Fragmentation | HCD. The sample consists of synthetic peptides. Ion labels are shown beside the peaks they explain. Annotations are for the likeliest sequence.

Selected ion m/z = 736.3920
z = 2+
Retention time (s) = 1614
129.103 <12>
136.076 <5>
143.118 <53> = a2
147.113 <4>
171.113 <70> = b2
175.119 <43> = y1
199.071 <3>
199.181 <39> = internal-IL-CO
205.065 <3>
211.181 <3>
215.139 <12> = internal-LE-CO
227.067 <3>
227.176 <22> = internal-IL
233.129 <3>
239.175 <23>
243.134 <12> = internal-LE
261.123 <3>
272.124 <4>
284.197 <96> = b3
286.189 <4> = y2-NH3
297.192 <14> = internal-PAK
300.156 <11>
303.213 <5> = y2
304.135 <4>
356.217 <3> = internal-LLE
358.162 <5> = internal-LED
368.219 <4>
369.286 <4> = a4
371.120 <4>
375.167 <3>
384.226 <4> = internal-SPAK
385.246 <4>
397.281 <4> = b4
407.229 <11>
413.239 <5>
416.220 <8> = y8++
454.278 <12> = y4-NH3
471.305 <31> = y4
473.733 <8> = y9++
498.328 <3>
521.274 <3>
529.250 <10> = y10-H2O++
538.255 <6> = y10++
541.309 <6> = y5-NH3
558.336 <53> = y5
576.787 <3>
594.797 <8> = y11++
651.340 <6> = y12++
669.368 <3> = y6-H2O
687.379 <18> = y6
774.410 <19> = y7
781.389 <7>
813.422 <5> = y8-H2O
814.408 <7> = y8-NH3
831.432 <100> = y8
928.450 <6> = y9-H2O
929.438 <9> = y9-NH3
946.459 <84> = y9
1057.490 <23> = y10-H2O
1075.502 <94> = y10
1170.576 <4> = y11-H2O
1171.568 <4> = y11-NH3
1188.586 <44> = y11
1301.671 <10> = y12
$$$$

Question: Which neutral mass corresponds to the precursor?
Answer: 1470.769 Da, the result of (m/z minus 1.00728) times 2.

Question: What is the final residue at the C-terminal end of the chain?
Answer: Arginine, written R.

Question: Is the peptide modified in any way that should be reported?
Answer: No, none.

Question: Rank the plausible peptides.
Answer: GILLEDGSESPAKR, 0.99

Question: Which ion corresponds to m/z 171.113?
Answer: Peak at m/z 171.113, assigned b2: the first 2 residues (GI), charge 1+.

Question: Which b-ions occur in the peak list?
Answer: b2, b3 and b4.

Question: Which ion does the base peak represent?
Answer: Ion y8 is the peak at m/z 831.432: the last 8 residues (GSESPAKR), charge 1+.

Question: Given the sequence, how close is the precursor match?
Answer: The calculated m/z equals 736.3912; accordingly, the error equals +1.1 ppm.